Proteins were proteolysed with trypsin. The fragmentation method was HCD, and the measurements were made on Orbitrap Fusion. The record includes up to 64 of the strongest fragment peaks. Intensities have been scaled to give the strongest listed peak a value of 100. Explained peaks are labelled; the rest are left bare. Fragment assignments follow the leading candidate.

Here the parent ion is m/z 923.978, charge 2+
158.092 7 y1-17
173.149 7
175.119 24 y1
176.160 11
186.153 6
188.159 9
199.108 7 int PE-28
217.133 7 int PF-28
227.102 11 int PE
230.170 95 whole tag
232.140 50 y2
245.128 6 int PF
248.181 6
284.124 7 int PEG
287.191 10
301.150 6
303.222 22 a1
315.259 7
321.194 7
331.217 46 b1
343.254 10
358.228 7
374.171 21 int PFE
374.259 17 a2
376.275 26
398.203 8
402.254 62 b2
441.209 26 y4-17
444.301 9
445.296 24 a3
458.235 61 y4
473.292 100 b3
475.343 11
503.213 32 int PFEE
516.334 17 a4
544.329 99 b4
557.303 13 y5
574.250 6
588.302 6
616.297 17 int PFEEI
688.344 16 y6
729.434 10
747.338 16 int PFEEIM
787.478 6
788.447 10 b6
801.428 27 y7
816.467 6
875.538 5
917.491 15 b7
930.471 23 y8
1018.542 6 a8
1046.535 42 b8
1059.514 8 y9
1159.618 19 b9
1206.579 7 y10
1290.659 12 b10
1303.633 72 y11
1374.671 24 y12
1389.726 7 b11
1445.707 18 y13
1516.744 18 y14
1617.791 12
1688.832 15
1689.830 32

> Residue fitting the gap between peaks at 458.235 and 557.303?
Delta = 99.068; match: valine (V) (residue mass 99.068).

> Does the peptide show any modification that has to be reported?
Modified: yes (a TMT 6/10/11-plex tag on the N-terminus).

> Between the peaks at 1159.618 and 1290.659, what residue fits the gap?
The residue mass of methionine (M) is 131.040, which matches the gap of 131.041.

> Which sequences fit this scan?
(tmt)-TAAAPFEEIMVPEGR
ID confidence: 99%